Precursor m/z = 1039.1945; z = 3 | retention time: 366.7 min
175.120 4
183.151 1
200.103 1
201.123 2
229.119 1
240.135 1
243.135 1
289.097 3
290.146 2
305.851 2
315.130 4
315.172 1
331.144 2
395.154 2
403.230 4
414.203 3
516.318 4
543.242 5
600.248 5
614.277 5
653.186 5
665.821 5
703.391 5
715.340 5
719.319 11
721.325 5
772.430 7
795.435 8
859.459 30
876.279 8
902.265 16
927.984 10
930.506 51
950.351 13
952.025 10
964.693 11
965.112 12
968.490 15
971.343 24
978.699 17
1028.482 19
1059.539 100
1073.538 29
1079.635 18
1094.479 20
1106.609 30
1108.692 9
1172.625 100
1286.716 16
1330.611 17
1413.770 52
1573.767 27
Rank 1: AQDVEAGDGTTSVVVLC(+57.02)GALLEASQQLLDR
Confidence in the match: 99%
Mods: carbamidomethylation on C17
Formula: C130H219N37O49S
Monoisotopic mass: 3114.5503 Da
Mass error: +3.6 ppm
Bonds covered: 16 of 29
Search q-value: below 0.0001
Source protein: T-complex protein 1 subunit delta (BN1205_020320, B6KDJ0)
Observed mass: 3114.562 Da
Matched peaks:
175.120 4 y1
183.151 1 n/a
200.103 1 b2
201.123 2 int. VE-CO
229.119 1 int. VE
240.135 1 n/a
243.135 1 int. LE
289.097 3 int. C(+57.02)GA
290.146 2 y2
305.851 2 n/a
315.130 4 b3
315.172 1 n/a
331.144 2 int. LC(+57.02)G
395.154 2 n/a
403.230 4 y3
414.203 3 b4
516.318 4 y4
543.242 5 b5
600.248 5 n/a
614.277 5 b6
653.186 5 n/a
665.821 5 n/a
703.391 5 n/a
715.340 5 n/a
719.319 11 n/a
721.325 5 n/a
772.430 7 y6
795.435 8 n/a
859.459 30 y7
876.279 8 n/a
902.265 16 n/a
927.984 10 n/a
930.506 51 y8
950.351 13 n/a
952.025 10 n/a
964.693 11 n/a
965.112 12 n/a
968.490 15 n/a
971.343 24 n/a
978.699 17 n/a
1028.482 19 n/a
1059.539 100 y9
1073.538 29 n/a
1079.635 18 n/a
1094.479 20 n/a
1106.609 30 n/a
1108.692 9 n/a
1172.625 100 y10
1286.716 16 n/a
1330.611 17 b14
1413.770 52 y13
1573.767 27 n/a

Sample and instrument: Organisms in this study: Homo sapiens and Toxoplasma gondii RH. Sample details: strain: RH AP2XII-1 mAID / AP2XI-2 mAID; material: infected human foreskin fibroblast cells; genotype: AP2XII-1 and AP2XI-2 conditional double knockdown (auxin-inducible degron); treatment: indole-3-acetic acid (AP2 depletion); time: 48 h; medium: DMEM with 10% fetal bovine serum. The digestion used trypsin. Recorded on Q Exactive HF.